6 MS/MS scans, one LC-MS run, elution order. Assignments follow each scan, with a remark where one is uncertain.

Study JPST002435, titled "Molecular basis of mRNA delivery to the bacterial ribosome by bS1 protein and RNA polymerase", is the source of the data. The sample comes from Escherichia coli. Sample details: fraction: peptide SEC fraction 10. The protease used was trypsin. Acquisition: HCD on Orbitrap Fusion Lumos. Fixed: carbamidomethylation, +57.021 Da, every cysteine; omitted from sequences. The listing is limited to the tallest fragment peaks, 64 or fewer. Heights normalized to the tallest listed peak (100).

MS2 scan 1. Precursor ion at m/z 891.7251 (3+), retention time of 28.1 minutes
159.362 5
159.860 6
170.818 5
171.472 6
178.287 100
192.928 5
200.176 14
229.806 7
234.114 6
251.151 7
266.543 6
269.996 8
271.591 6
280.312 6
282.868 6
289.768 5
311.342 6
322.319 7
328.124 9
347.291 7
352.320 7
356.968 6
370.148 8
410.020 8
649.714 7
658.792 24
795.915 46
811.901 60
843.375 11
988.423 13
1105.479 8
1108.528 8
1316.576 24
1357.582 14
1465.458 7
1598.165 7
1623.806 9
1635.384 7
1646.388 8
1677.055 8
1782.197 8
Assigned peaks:
y(10)+	1105.479
y(12)+ +PN	1316.576
y(12)++	658.792
y(16)++	843.375
b(9)+	988.423
b(13)+	1357.582
Putative IDs:
* KDEPTQSSDPGSQPNSE(+14.02)EQAGGEER: 0.10
* KDEPTQSSDPGSQPNSEE(+14.02)QAGGEER: 0.10
* KDEPTQSSDPGSQPNSEEQAGGE(+14.02)ER: 0.10
* KDEPTQSSDPGSQPNSEEQAGGEE(+14.02)R: 0.10
Precursor neutral mass: 2672.153 Da

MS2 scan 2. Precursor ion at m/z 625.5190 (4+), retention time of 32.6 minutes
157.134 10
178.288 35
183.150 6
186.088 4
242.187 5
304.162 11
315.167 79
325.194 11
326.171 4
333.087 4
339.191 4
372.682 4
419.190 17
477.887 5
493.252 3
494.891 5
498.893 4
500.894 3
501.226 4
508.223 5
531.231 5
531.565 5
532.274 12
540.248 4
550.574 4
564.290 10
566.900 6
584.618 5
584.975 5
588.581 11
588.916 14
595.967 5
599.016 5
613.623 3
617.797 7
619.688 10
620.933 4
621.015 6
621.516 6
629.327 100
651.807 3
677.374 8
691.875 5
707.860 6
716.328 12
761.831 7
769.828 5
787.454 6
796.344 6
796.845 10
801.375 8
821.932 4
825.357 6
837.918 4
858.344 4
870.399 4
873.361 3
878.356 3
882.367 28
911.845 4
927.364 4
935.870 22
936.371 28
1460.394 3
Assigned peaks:
y(2)+ +ER	304.162
y(3)+ +D	419.190
y(4)+ +I	532.274
y(5)+ +P	629.327
y(5)++	315.167
y(6)++ +D	372.682
y(7)+ +G	801.375
y(15)++	911.845
b(4)+	493.252
b(5)+ +A	564.290
b(6)+ +I	677.374
b(6)++	339.191
b(13)++	769.828
b(14)+++ +C	566.900
b(15)++ +G	878.356
b(16)++ +D	935.870
b(16)-NH3++	927.364
p-H2O++++	621.015
int DPI	326.171
int CGD	333.087
b(16)++ isotope	936.371
Putative IDs:
* LNHQAISATH(+15.99)CCECGDPIDER: 0.70
Precursor neutral mass: 2498.047 Da

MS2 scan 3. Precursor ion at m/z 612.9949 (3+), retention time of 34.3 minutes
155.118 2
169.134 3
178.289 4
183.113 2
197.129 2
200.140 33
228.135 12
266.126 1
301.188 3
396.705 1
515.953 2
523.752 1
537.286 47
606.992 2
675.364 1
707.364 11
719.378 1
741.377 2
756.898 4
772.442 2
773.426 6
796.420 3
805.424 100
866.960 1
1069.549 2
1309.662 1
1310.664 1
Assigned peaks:
y(3)+ +PGK	301.188
y(6)+ +E(+14.02)M(+15.99)K	719.378
y(9)+ +HNV	1069.549
y(13)++	707.364
y(14)++ +V	756.898
y(15)++ +P	805.424
y(15)+++	537.286
b(2)+ +NI	228.135
y(13)-CH4SO++	675.364
y(15)-CH4SO++	773.426
y(15)-H2O++	796.420
a(2)+	200.140
p-H2O+++	606.992
int PV-CO	169.134
int PV	197.129
Putative IDs:
* NIPVGSTVHNVE(+14.02)M(+15.99)KPGK: 0.35
Precursor neutral mass: 1835.963 Da

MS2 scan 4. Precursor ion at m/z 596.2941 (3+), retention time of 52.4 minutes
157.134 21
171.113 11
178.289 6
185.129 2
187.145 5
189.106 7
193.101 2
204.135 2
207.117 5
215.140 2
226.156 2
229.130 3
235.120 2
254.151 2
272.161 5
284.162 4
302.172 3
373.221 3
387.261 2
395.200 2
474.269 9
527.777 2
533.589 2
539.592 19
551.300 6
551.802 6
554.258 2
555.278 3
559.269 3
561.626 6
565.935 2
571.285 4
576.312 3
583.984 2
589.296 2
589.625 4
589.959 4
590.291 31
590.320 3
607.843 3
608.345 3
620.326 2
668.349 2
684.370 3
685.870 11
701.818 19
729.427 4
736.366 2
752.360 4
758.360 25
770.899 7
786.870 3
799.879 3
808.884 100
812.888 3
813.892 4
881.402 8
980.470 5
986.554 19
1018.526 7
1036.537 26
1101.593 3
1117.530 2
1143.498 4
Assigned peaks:
y(3)+ +PTR	373.221
y(4)+ +T	474.269
y(5)+ +D	589.296
y(6)+ +Y	752.360
y(7)+ +E	881.402
y(8)+ +V	980.470
y(9)+ +H	1117.530
y(9)++	559.269
y(12)++ +N(-17.03)TS	701.818
y(13)++ +I	758.360
y(14)++ +T	808.884
y(14)+++	539.592
b(2)+ +GI	171.113
b(3)+ +T	272.161
y(5)-H2O+	571.285
y(14)-H2O++	799.879
b(3)-H2O+	254.151
b(8)-H2O++	395.200
p-H2O+++	590.291
int IT-CO	187.145
int IT	215.140
Putative IDs:
* GITIN(-17.03)TSHVEYDTPTR: 0.70
Precursor neutral mass: 1785.860 Da

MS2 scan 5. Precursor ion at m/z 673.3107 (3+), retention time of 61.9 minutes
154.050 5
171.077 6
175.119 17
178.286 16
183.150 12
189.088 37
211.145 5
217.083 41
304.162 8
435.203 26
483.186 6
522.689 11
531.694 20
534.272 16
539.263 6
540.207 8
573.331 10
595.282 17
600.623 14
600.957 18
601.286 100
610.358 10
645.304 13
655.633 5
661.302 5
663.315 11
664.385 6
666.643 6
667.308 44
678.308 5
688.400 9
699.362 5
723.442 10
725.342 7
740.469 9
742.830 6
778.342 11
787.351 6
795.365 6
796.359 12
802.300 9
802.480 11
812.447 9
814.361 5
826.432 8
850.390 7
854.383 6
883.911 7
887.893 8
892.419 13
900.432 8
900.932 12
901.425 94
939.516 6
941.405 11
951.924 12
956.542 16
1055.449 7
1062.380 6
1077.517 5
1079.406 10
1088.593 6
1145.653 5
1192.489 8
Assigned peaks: no ion series assigned
Putative IDs: no confident match
Precursor neutral mass: 2016.910 Da

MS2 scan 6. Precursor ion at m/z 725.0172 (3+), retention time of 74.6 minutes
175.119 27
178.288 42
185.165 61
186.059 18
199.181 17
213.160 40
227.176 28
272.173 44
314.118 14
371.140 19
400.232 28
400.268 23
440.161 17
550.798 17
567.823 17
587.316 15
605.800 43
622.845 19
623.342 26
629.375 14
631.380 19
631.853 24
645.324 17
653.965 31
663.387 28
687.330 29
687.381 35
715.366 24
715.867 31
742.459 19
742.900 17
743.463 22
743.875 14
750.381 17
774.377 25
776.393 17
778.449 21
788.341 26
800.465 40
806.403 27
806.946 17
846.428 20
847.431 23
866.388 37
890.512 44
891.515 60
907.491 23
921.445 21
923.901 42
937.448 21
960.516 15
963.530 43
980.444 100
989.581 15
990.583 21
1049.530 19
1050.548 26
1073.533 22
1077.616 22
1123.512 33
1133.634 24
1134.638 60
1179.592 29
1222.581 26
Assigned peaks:
y(1)+ +R	175.119
y(13)++	788.341
y(15)++ +GV	866.388
y(16)++ +D	923.901
y(17)++ +L	980.444
y(17)+++	653.965
b(2)+ +LV	213.160
a(2)+	185.165
Putative IDs:
* LVLDGVFNHSGDSHAWFDR isolated at M+1: 0.85
Monoisotopic mass: 2171.0185 Da | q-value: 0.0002 | Precursor neutral mass: 2172.030 Da (M+1 peak) | Residues the ladder does not order: L1-V2, G5-V6, F7-D18